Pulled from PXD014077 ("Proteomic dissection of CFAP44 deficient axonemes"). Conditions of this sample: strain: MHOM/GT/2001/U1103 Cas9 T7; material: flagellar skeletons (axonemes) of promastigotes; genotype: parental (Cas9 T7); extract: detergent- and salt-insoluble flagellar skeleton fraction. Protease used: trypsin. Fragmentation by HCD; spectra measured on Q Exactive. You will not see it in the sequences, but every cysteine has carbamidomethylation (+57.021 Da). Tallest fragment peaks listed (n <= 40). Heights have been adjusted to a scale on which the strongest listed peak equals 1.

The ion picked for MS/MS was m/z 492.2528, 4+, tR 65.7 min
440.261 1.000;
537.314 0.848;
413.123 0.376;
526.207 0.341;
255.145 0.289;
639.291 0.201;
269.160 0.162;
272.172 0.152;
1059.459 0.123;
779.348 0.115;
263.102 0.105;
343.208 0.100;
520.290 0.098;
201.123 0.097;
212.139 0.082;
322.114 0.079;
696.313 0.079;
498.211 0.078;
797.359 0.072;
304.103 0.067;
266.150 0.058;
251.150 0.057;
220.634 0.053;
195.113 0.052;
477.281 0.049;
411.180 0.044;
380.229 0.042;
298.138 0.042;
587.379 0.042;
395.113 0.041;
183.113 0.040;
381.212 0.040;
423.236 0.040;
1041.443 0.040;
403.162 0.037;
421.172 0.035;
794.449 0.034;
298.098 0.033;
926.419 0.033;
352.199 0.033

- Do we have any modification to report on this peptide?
  No, nothing to report.

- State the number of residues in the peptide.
  18 residues in total.

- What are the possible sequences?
  DCHLLGTFDLSGIPPAPR
Certainty: 99%

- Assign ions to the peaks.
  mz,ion
183.113,int LS-H2O
195.113,int PP
201.123,int LS
220.634,y4++
251.150,int HL
255.145,y2-NH3
263.102,int FD
266.150,int PPA
269.160,y5++
272.172,y2
298.098,int CH
343.208,y3
395.113,b3-H2O
411.180,int CHL
413.123,b3
421.172,int GTFD
423.236,y4-NH3
440.261,y4
498.211,a4
520.290,y5-NH3
526.207,b4
537.314,y5
639.291,b5
696.313,b6
779.348,b7-H2O
794.449,y8
797.359,b7
926.419,b8-H2O
1041.443,b9-H2O
1059.459,b9